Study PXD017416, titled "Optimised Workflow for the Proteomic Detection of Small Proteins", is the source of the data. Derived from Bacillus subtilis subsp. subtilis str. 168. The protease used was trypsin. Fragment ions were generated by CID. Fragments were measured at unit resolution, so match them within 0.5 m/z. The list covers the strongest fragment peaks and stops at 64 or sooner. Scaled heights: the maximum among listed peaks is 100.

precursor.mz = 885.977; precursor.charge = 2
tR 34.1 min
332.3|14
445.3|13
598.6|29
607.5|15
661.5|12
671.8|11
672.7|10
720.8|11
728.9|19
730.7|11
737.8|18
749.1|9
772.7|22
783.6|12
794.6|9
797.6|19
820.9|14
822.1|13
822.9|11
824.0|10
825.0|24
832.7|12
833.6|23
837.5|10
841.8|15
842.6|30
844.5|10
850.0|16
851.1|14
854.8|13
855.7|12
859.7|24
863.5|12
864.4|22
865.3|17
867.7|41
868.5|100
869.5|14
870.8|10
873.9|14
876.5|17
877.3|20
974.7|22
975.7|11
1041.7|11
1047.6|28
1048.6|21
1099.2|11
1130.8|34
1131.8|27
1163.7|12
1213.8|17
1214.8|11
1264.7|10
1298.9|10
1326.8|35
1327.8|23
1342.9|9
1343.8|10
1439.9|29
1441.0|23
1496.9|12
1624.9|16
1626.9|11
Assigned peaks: {"332.3": "y4", "445.3": "y5", "749.1": "b14 2+", "772.7": "y15 2+", "797.6": "b7", "876.5": "b8-H2O", "877.3": "parent-H2O 2+", "974.7": "y10", "975.7": "y10 iso1", "1041.7": "b9", "1130.8": "y11", "1131.8": "y11 iso1", "1213.8": "b11", "1214.8": "b11 iso1", "1326.8": "b12", "1327.8": "b12 iso1", "1342.9": "y13", "1343.8": "y13 iso1", "1439.9": "b13", "1441.0": "b13 iso1", "1496.9": "b14", "1624.9": "b16"}
Proposed peptide: (cam)-AVSNPDRPFTAIIGGAK, leaning, 70%; anything else, doubtful, 30%
Neutral mass: 1769.939 Da